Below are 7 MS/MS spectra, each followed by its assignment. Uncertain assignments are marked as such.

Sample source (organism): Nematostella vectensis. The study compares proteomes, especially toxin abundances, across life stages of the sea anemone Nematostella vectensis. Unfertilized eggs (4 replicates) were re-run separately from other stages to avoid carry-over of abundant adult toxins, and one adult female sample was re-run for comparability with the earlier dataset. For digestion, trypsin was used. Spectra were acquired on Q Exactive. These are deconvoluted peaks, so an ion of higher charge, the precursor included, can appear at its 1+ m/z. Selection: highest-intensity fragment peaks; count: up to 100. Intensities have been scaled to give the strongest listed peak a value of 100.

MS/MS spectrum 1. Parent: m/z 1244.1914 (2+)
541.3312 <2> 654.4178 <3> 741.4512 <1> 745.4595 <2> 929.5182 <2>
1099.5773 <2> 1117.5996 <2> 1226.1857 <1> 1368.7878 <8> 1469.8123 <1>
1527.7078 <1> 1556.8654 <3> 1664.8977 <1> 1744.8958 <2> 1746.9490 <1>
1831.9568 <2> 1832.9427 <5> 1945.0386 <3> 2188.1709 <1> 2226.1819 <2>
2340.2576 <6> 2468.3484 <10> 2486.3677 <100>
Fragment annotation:
541.33: b5+
654.42: b6+
741.45: b7+
745.46: y6+
929.52: b9+
1099.58: b11-H2O+
1117.60: b11+
1368.79: y12+
1469.81: y13+
1556.87: y14+
1831.96: y17+
1945.04: y18+
2226.18: b21+
2340.26: y22-NH3+
Hits:
1) KAVEILSGMSTPLALNDRESLLK at M+2: 0.90
Modified residues: none
From protein: T-complex protein 1 subunit delta (NEMVEDRAFT_v1g176357, A7T288)

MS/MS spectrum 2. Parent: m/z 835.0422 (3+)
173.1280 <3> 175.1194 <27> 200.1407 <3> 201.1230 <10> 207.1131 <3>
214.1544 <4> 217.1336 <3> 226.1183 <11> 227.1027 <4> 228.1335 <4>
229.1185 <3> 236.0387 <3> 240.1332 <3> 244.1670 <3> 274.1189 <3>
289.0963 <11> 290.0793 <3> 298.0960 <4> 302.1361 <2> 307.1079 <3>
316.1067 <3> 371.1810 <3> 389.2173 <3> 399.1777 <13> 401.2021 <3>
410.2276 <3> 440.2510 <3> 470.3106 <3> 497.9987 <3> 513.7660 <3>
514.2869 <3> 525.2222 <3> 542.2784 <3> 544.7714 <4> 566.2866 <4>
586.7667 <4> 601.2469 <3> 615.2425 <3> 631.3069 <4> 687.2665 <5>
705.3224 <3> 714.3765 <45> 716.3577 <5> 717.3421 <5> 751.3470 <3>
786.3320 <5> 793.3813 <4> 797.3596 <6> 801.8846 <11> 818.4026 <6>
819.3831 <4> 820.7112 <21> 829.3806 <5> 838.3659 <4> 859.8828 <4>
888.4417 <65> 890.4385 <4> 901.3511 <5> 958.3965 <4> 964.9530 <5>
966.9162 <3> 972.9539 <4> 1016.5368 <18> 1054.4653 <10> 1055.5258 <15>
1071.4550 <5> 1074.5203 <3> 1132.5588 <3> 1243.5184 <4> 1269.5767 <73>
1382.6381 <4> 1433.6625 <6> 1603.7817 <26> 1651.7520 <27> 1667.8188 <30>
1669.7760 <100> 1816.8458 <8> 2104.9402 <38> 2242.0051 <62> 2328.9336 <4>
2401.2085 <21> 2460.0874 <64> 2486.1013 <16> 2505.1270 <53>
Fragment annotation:
175.12: y1+
228.13: internal-GLG
371.18: a3+
389.22: y3+
399.18: b3+
401.20: y7++
525.22: internal-HC(cam)QV
566.29: y10++
687.27: b5+
714.38: y6+
786.33: b6+
793.38: y15-NH3++
801.88: y15++
888.44: y8+
901.35: b7+
958.40: b8+
972.95: y18++
1016.54: y9+
1071.46: b9+
1243.52: b11+
1816.85: y17+
2104.94: y19+
2242.01: y20+
Hits:
1) (carb)-AFHC(cam)QVDGLGDEDKSSPEVVDR: 0.60

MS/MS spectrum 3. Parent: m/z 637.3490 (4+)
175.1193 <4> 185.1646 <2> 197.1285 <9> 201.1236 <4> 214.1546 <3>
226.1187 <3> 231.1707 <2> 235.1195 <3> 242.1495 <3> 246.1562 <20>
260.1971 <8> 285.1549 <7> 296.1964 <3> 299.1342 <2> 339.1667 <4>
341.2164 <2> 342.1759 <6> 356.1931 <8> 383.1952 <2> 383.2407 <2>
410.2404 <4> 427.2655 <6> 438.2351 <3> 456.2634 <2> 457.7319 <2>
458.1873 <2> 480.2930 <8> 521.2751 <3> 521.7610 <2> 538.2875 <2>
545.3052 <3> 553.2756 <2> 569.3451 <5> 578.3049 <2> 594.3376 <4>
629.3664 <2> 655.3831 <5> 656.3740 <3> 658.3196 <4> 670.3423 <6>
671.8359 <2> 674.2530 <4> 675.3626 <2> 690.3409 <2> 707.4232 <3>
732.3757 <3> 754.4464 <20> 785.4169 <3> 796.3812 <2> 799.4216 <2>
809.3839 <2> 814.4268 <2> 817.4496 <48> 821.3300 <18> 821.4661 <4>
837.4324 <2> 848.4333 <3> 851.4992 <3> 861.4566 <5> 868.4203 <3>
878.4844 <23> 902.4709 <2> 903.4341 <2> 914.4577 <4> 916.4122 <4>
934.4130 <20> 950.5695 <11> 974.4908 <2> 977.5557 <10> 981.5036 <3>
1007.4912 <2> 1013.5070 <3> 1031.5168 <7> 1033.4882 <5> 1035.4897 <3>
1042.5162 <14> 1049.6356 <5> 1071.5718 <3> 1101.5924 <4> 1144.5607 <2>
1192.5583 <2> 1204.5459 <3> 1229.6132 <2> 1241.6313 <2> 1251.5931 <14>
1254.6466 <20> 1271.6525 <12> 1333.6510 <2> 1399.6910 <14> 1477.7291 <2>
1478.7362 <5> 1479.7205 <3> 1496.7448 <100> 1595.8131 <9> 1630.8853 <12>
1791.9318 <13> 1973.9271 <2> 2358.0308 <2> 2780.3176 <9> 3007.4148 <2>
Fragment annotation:
175.12: y1+
246.16: y2+
296.20: internal-VPV
521.28: y9++
655.38: b7+
671.84: y12++
754.45: b8+
851.50: b9+
950.57: b10+
1049.64: b11+
1241.63: y11+
1399.69: y13+
1478.74: y14-H2O+
1479.72: y14-NH3+
1496.74: y14+
1595.81: y15+
1791.93: y17+
Hits:
1) KVAVEAGVPVVPGTAEPIRNAEDAR at M+1: 0.90
Modified residues: none
From protein: Pyruvate carboxylase (NEMVEDRAFT_v1g159334, A7RIZ0)

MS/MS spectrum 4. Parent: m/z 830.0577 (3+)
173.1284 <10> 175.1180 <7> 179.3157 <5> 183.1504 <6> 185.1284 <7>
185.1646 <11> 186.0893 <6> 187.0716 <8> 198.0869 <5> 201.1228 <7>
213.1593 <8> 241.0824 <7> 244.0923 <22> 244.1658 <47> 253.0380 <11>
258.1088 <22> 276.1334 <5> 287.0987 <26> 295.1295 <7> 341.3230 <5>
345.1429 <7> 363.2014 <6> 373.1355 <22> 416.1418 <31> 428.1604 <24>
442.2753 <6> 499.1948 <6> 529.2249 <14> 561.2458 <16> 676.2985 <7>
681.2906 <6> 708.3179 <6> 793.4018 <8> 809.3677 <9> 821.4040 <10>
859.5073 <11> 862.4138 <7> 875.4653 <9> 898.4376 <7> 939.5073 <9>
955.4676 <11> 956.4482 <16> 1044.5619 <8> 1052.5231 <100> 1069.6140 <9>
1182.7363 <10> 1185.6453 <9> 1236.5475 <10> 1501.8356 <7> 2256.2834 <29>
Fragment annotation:
244.17: y2+
287.10: b2+
416.14: b3+
529.22: b4+
561.25: internal-FFHE
676.30: b5+
955.47: y8+
1052.52: y9+
Hits:
1) (carb)-DQELFFFHELSPGSC(cam)FFLPK: 0.40

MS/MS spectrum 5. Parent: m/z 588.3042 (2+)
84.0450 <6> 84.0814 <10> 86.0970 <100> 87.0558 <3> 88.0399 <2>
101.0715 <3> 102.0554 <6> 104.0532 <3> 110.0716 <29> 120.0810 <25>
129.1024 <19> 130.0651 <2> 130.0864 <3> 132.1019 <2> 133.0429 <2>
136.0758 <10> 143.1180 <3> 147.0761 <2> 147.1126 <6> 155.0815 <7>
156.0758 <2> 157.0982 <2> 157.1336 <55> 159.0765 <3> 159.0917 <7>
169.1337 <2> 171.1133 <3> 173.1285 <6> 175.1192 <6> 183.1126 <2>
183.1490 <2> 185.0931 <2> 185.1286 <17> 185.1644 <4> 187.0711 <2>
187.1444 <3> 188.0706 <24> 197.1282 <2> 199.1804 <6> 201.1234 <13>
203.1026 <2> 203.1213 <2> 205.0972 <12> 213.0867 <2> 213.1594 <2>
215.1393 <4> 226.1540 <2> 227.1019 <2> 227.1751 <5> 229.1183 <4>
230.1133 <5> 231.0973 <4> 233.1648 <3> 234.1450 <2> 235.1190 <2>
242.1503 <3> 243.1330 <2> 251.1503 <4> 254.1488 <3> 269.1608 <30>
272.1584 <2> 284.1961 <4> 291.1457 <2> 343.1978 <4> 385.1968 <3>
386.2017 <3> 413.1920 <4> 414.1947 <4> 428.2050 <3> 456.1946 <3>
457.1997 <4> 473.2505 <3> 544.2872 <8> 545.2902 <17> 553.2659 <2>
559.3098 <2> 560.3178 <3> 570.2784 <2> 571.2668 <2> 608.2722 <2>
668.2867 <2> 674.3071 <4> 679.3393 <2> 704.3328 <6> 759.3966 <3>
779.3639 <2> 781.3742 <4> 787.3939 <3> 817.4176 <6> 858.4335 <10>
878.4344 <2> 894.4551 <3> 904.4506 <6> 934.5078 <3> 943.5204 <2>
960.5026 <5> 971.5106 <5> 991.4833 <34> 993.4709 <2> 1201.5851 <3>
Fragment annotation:
86.10: Imm-L/I
88.04: Imm-D
157.13: a2+
159.09: Imm-W
185.13: b2+
205.10: y1+
254.15: b3-H2O+
272.16: b3+
704.33: y5+
817.42: y6+
858.43: b8+
904.45: y7+
943.52: a9+
971.51: b9+
991.48: y8+
Hits:
1) AISSLDRDIW: 0.99
Modified residues: none
From protein: AIG1-type G domain-containing protein (NEMVEDRAFT_v1g208361, A7S8D1)

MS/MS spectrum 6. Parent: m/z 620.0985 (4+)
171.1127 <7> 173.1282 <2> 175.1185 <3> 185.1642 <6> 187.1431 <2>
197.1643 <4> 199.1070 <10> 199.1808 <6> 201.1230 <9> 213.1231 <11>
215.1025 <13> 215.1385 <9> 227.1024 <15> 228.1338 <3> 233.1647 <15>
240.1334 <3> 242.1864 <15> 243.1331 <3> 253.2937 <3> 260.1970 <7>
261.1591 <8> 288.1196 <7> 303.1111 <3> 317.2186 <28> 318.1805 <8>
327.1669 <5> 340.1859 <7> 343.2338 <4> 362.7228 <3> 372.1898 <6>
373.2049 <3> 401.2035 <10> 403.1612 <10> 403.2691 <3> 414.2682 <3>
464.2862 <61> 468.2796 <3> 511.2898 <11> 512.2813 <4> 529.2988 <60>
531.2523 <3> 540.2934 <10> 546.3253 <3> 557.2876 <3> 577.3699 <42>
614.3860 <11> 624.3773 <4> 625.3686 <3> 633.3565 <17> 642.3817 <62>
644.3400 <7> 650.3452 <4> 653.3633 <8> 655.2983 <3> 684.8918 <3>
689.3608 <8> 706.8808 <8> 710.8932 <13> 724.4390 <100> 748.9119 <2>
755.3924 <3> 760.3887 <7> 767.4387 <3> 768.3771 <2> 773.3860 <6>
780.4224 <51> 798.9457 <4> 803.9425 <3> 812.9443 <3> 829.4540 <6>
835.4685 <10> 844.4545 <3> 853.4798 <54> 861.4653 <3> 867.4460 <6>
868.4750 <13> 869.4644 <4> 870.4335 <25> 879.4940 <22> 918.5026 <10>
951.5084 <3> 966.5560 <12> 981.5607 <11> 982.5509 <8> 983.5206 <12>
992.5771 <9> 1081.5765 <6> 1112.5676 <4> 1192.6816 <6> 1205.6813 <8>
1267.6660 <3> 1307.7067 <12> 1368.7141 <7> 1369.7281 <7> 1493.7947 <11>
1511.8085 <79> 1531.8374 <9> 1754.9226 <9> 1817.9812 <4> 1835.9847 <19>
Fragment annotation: -
Hits: not identified

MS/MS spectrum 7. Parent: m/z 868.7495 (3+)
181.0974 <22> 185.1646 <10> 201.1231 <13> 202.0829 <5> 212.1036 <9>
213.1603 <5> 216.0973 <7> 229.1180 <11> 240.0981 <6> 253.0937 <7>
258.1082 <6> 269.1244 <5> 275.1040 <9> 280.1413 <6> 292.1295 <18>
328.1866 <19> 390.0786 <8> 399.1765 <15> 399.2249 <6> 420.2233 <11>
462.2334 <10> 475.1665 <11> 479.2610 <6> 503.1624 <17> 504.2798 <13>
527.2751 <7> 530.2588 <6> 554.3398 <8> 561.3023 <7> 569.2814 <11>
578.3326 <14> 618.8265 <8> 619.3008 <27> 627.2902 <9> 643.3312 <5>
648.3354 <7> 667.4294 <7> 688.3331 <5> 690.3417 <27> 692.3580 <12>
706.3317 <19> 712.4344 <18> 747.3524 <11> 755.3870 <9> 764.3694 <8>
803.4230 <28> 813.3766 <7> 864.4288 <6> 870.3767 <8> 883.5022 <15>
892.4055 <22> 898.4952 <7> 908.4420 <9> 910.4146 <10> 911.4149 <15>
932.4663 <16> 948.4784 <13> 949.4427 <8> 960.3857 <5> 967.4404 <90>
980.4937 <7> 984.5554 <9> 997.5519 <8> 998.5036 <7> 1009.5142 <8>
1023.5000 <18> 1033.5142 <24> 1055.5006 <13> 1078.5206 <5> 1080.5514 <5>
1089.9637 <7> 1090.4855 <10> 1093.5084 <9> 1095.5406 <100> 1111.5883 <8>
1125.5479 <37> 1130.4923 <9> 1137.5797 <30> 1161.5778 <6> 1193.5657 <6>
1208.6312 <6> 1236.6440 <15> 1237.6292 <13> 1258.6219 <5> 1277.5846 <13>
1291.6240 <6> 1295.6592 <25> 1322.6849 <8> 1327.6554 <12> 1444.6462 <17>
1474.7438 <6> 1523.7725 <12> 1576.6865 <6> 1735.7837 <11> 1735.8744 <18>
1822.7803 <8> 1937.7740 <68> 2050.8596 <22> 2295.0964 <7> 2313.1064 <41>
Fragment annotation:
399.18: y3+
420.22: b3+
627.29: y5+
688.33: b6+
813.38: y6+
870.38: y7+
898.50: b8+
910.41: y15++
949.44: y8-H2O+
967.44: y8+
997.55: b9+
1111.59: b10+
1130.49: y9+
1277.58: y10+
1327.66: b12+
1474.74: b13+
2295.10: y20-H2O+
2313.11: y20+
Hits:
1) KYQPNGPLVNSEFYPGWLDHWG: 0.99
Modified residues: none
From protein: Beta-galactosidase (NEMVEDRAFT_v1g161675, A7RQV8)